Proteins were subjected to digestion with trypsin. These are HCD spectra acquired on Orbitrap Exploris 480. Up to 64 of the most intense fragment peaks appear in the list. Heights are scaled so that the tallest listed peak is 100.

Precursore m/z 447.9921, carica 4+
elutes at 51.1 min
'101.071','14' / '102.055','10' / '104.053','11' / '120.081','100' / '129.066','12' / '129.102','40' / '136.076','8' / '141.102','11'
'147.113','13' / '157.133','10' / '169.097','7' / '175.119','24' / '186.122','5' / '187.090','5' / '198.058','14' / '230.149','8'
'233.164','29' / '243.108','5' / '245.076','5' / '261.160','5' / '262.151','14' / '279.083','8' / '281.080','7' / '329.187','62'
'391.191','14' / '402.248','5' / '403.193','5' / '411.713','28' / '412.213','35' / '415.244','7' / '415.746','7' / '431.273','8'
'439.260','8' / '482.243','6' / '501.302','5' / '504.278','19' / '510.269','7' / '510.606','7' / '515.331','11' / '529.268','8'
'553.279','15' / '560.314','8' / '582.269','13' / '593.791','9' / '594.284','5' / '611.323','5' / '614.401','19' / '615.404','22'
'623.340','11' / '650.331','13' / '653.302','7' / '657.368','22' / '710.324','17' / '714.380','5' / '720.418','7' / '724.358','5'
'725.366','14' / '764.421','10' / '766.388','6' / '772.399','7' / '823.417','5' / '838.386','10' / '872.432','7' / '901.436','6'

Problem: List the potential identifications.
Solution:
1. FLTKLEGVEDPEQKR, probability 99%

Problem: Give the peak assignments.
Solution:
mz,ion
101.071,imm(Q)
102.055,imm(E)
120.081,imm(F)
175.119,y1
233.164,a2
261.160,b2
329.187,y5 2+
431.273,y3
510.269,y13 3+
510.606,y13 3+ isotope
529.268,y9 2+
560.314,y4
593.791,y10 2+
650.331,y11 2+
657.368,y5
714.380,y12 2+
772.399,y6
901.436,y7
Looks chimeric with: YRFDAGQLESR (3+), giving y2 262.151, y3 391.191, y4 504.278, b4 582.269, b5 653.302, b6 710.324, b7 838.386